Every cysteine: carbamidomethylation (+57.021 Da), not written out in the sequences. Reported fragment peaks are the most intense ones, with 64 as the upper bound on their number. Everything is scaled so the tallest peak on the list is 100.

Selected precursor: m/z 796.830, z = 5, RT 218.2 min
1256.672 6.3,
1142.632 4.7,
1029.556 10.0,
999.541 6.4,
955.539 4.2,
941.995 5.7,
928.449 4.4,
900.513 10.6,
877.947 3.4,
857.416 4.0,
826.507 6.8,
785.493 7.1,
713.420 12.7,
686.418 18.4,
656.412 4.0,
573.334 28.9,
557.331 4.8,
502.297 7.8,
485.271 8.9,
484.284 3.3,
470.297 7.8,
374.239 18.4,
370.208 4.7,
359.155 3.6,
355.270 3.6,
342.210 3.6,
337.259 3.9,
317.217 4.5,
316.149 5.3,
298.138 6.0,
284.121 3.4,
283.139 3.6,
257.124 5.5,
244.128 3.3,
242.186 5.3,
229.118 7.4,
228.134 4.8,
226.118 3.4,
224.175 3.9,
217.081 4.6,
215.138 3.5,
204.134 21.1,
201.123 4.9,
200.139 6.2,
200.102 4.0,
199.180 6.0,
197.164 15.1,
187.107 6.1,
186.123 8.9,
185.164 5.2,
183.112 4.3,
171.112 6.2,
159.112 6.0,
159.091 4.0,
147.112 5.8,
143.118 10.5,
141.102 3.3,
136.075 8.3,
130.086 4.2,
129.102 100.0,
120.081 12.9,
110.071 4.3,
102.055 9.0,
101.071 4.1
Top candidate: KILDSVGIEADDDRLNKVISELN(+0.98)GKNIEDVIAQGIGK
Reliability: moderate
Not ruled out: KILDSVGIEADDDRLNKVISELNGKNIEDVIAQGIGK at M+1, very weak; KILDSVGIEADDDRLNKVISELNGKN(+0.98)IEDVIAQGIGK, very weak
Protein's organism: Homo sapiens; Neutral mass: 3979.114 Da
Annotation for the first candidate: 129.102 [y1-H2O] | 573.334 [y6] | 204.134 [y2] | 374.239 [y4] | 686.418 [y7] | 713.420 [b7] | 900.513 [y9] | 143.118 [int. GI-CO] | 1029.556 [y10] | 102.055 [imm(E)] | 186.123 [y2-H2O] | 485.271 [y5-NH3] | 502.297 [y5] | 470.297 [b4] | 229.118 [int. LD] | 785.493 [y8] | 826.507 [b8] | 1256.672 [y12] | 171.112 [int. GI] | 200.139 [int. LN-CO] | 187.107 [y2-NH3] | 298.138 [int. LDS-H2O] | 159.112 [y3²⁺] | 147.112 [y1] | 941.995 [b17²⁺] | 257.124 [int. AQG] | 242.186 [b2] | 316.149 [int. LDS] | 201.123 [int. IS] | 557.331 [b5] | 228.134 [int. LN] | 370.208 [int. IAQG] | 1142.632 [y11] | 217.081 [int. SE] | 317.217 [y3] | 183.112 [int. IS-H2O] | 130.086 [y1-NH3] | 955.539 [b9] | 101.071 [imm(Q)] | 200.102 [int. AQ] | 224.175 [b2-H2O] | 337.259 [b3-H2O] | 355.270 [b3] | 359.155 [int. DSVG] | 342.210 [int. NKV] | 877.947 [b16²⁺] | 226.118 [int. SVG-H2O] | 244.128 [int. SVG]

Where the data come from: Biological source: Homo sapiens. Sample details: material: peripheral blood mononuclear cells; treatment: untreated control; extract: nuclear proteins; method: Q Exactive LC-MS/MS. Enzyme: trypsin. Method used for fragmentation: HCD.